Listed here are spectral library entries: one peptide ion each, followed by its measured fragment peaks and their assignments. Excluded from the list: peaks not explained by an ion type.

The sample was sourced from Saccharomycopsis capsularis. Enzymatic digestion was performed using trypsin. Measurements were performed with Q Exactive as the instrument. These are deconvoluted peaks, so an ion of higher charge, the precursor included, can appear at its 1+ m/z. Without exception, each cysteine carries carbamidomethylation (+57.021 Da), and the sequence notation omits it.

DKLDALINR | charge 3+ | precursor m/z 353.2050
(112.086 34) [Imm-R-NH3]
(158.091 69) [y1-NH3+]
(175.117 466) [y1+]
(201.625 38) [y3++]
(226.116 71) [b2-H2O+]
(244.128 69) [b2+]
(272.133 324) [y2-NH3+]
(289.159 623) [y2+]
(300.151 35) [int(LDA)]
(339.201 86) [b3-H2O+]
(357.211 88) [b3+]
(385.213 84) [y3-NH3+]
(402.242 1000) [y3+]
(428.246 81) [int(KLDA)]
(472.236 123) [b4+]
(525.260 35) [b5-H2O+]
(543.272 241) [b5+]
Chance of being right: 0.99

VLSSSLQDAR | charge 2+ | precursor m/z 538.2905
(101.071 39) [Imm-Q]
(158.092 13) [y1-NH3+]
(173.128 30) [int(LS-CO)]
(175.119 53) [y1+]
(183.112 22) [int(LS-H2O)]
(185.164 715) [a2+]
(201.123 16) [int(LS)]
(213.159 223) [b2+]
(242.149 13) [int(LQ)]
(244.093 27) [int(QD)]
(344.153 23) [y3-NH3+]
(361.183 35) [y3+]
(471.235 16) [y4-H2O+]
(472.213 35) [y4-NH3+]
(489.240 97) [y4+]
(602.317 61) [y5+]
(671.339 18) [y6-H2O+]
(689.354 124) [y6+]
(776.386 147) [y7+]
(845.403 34) [y8-H2O+]
(846.391 59) [y8-NH3+]
(863.417 1000) [y8+]
Chance of being right: 0.99

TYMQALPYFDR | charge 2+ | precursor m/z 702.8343
(101.071 107) [Imm-Q]
(104.053 194) [Imm-M]
(120.081 285) [Imm-F]
(136.075 303) [Imm-Y]
(158.092 35) [y1-NH3+]
(175.118 328) [y1+]
(185.128 35) [int(AL)]
(200.103 36) [int(QA)]
(233.128 73) [int(PY-CO)]
(237.122 1000) [a2+]
(260.106 219) [int(MQ)]
(261.123 63) [int(PY)]
(265.117 493) [b2+]
(273.119 70) [y2-NH3+]
(290.142 43) [y2+]
(313.188 54) [int(QAL)]
(331.143 222) [int(MQA)]
(420.187 41) [y3-NH3+]
(680.301 71) [y5-NH3+]
(697.326 871) [y5+]
(810.413 283) [y6+]
(881.448 419) [y7+]
(992.483 96) [y8-NH3+]
(1009.501 194) [y8+]
(1140.545 208) [y9+]
Chance of being right: 0.99

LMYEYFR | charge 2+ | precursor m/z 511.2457
(104.053 64) [Imm-M]
(112.087 18) [Imm-R-NH3]
(120.081 345) [Imm-F]
(136.075 479) [Imm-Y]
(158.093 67) [y1-NH3+]
(175.118 310) [y1+]
(217.136 687) [a2+]
(245.130 115) [b2+]
(265.118 154) [int(YE-CO)]
(267.116 68) [int(MY-CO)]
(283.143 81) [int(YF-CO)]
(293.111 159) [int(YE)]
(295.112 18) [int(MY)]
(305.160 104) [y2-NH3+]
(311.137 56) [int(YF)]
(424.153 20) [int(MYE)]
(468.222 74) [y3-NH3+]
(485.250 332) [y3+]
(614.290 291) [y4+]
(760.330 29) [y5-NH3+]
(777.354 1000) [y5+]
(908.396 167) [y6+]
Chance of being right: 0.99

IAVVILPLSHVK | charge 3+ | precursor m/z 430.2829
(110.071 285) [Imm-H]
(129.102 105) [y1-H2O+]
(130.086 136) [y1-NH3+]
(147.113 204) [y1+]
(157.133 581) [a2+]
(185.128 513) [b2+]
(246.180 81) [y2+]
(270.180 265) [int(AVV)]
(284.195 333) [b3+]
(324.167 93) [int(SHV)]
(338.182 74) [int(LSH)]
(355.268 119) [a4+]
(383.264 193) [b4+]
(435.233 123) [int(PLSH)]
(470.268 156) [y4+]
(496.348 71) [b5+]
(534.302 168) [int(PLSHV)]
(583.351 92) [y5+]
(680.405 1000) [y6+]
(793.485 77) [y7+]
Chance of being right: 0.99

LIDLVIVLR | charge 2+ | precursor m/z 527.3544
(158.092 30) [y1-NH3+]
(175.118 195) [y1+]
(185.164 91) [int(LV-CO)]
(199.180 813) [a2+]
(201.122 91) [int(ID-CO)]
(213.159 124) [int(LV)]
(227.174 184) [b2+]
(229.118 131) [int(ID)]
(271.176 71) [y2-NH3+]
(288.203 48) [y2+]
(326.240 24) [int(LVI)]
(328.186 144) [int(DLV)]
(342.201 291) [b3+]
(370.242 33) [y3-NH3+]
(387.269 65) [y3+]
(441.268 55) [int(IDLV)]
(500.354 278) [y4+]
(599.420 288) [y5+]
(712.504 205) [y6+]
(827.529 1000) [y7+]
Chance of being right: 0.99